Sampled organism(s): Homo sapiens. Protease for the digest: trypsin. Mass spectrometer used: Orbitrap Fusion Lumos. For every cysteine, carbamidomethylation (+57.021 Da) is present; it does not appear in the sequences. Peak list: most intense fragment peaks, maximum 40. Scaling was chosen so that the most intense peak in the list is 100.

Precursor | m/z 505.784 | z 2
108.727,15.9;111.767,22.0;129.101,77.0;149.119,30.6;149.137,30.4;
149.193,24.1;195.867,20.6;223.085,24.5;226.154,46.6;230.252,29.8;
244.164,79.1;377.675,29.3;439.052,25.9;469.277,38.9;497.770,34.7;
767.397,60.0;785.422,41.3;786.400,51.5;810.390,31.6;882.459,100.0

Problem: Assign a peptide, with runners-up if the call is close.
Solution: KPSQTPQPK
Estimated confidence: very high
Alternative assignments: none close

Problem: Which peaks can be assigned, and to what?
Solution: [(882.459, "y8"), (244.164, "y2"), (129.101, "y1-H2O"), (767.397, "b7"), (226.154, "b2"), (785.422, "y7"), (469.277, "y4")]

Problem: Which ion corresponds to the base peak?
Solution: The ion observed at m/z 882.459 is y8. It represents the last 8 residues (PSQTPQPK), charge 1+.

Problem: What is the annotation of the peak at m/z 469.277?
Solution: m/z 469.277 is identified as y4, representing the last 4 residues (PQPK), charge 1+.

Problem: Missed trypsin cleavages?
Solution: None present.